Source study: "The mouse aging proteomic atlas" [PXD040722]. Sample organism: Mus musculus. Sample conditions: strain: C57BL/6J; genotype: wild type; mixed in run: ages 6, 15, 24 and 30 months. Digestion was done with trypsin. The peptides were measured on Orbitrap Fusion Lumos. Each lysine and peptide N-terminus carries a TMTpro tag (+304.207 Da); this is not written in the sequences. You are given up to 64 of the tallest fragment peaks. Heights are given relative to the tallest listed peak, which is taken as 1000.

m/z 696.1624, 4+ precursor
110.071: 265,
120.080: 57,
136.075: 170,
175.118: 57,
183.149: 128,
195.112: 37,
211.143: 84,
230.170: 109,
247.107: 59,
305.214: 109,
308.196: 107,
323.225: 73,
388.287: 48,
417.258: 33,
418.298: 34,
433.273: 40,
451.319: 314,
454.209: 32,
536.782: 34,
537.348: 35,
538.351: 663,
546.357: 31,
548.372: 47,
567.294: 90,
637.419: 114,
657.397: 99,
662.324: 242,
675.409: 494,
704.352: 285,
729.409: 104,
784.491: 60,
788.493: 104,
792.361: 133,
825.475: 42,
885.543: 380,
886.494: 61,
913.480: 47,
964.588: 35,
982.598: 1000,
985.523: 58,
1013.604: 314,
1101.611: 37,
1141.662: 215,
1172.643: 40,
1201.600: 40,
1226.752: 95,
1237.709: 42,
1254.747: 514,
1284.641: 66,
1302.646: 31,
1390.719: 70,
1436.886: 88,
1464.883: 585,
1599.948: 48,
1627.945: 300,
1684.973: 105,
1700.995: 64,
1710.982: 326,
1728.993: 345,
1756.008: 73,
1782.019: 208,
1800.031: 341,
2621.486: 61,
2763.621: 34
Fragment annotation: y1+ = 451.319, y2+ = 538.351, y3+ = 675.409, y4+ = 788.493, y5+ = 885.543, y6+ = 982.598, b1+ = 433.273, b2+ = 546.357, b6+ = 1013.604, b7+ = 1141.662, b8+ = 1254.747, b10+ = 1464.883, b11+ = 1627.945, b12+ = 1728.993, b13+ = 1800.031, y3-H2O+ = 657.397, y6-H2O+ = 964.588, b4-NH3+ = 784.491, b8-NH3+ = 1237.709, b12-H2O+ = 1710.982, b13-H2O+ = 1782.019, a8+ = 1226.752, a10+ = 1436.886, a11+ = 1599.948, a12+ = 1700.995, int LP-CO = 183.149, int PP = 195.112, int LP = 211.143, int PPL = 308.196, Imm-H = 110.071, Imm-Y = 136.075, cleaved tag = 305.214
Sequences that fit:
1) QLVRPDQLPIYTAPPLHSK	near certain, 99%
Calculated mass: 2780.6198 Da | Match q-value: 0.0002 | Protein: MICOS complex subunit Mic27 (Apool, Q78IK4) | Precursor neutral mass: 2780.620 Da